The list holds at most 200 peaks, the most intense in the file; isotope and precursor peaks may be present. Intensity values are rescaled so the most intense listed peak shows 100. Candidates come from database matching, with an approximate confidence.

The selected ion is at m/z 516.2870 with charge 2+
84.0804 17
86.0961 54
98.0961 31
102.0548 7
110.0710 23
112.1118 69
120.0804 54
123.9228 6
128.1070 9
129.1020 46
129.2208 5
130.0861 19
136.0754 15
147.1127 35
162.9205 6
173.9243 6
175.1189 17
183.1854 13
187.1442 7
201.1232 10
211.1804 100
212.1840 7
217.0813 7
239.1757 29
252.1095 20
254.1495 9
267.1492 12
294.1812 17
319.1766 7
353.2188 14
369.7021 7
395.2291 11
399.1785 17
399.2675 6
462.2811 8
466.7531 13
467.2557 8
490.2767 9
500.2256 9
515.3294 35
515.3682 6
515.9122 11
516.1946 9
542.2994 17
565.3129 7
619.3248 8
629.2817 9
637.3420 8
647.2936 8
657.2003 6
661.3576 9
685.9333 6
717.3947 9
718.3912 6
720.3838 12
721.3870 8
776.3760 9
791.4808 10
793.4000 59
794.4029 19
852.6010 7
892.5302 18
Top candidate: [+26.0157]-VLNHFTFK (more likely than not)
Precursor neutral mass: 1030.559 Da
Annotated peaks: 211.1804 a2, 793.4000 y6, 86.0961 L/I immonium, 120.0804 F immonium, 129.1020 y1-H2O, 147.1127 y1, 98.0961 a1, 239.1757 b2, 110.0710 H immonium, 252.1095 int. NH, 794.4029 y6 isotope, 130.0861 y1-NH3, 399.1785 int. NHF, 542.2994 y4, 84.0804 K-NH3 immonium, 294.1812 y2, 353.2188 b3, 720.3838 b6-H2O, 395.2291 y3, 500.2256 int. NHFT, 490.2767 b4, 776.3760 y6-NH3, 637.3420 b5, 462.2811 a4, 721.3870 b6-H2O isotope, 212.1840 a2 isotope, 319.1766 b5++, 369.7021 b6++

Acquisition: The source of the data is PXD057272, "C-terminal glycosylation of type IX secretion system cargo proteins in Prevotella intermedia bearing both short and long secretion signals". The sample was sourced from Prevotella intermedia ATCC 25611 = DSM 20706. The sample: strain: ATCC 25611; medium: brain-heart infusion and tryptic soy broth with hemin, vitamin K and cysteine; time: 24 h growth. The proteins underwent trypsin digestion. Instrument for these spectra: Orbitrap Fusion Lumos.